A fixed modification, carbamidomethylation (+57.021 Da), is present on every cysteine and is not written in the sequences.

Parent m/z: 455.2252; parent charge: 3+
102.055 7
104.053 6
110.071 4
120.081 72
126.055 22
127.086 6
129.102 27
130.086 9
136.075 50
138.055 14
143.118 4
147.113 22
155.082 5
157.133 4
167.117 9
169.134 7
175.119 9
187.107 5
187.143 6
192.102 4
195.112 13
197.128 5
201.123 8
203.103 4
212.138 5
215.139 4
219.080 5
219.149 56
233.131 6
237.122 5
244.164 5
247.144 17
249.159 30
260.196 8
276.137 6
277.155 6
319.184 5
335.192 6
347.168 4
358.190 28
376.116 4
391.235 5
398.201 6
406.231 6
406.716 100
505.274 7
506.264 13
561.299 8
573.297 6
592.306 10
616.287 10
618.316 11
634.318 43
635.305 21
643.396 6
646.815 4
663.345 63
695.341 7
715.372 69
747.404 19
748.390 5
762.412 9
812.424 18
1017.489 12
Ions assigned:
102.055,E immonium
104.053,M immonium
129.102,y1-H2O
130.086,y1-NH3
147.113,y1
155.082,b2-CH4SO
219.080,b2
260.196,y2
319.184,a3
391.235,y3
506.264,y4
573.297,y10++
635.305,y5
646.815,y11++
748.390,y6
1017.489,y9
Candidate sequences:
  AM[+15.9949]KPGDIEDMIK	90%
Mods: oxidation on M2
Monoisotopic mass: 1362.6523 Da
Error: +1.1 ppm
Order taken from the database: P4-D6
Further peaks fit a co-eluting peptide: FVAWATSK [z=2] - b2 247.144, y3 335.192, y4 406.231, y5 592.306, y6 663.345, y7 762.412

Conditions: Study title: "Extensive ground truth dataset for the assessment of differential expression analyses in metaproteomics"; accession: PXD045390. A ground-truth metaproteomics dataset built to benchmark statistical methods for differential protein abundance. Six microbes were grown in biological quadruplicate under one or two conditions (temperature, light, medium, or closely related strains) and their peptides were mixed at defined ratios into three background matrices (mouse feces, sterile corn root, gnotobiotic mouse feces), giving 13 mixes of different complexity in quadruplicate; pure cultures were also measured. FASP (pure cultures, matrix 1) or S-Trap (matrices 2, 3) lysis and tryptic digestion, C18 desalting; peptides mixed at defined ratios; 1 µg on 75 cm C18 nanoLC, 140 min gradient, Orbitrap Exploris 480 DDA top15. The protease used was trypsin. Run on Orbitrap Exploris 480, fragmented with HCD.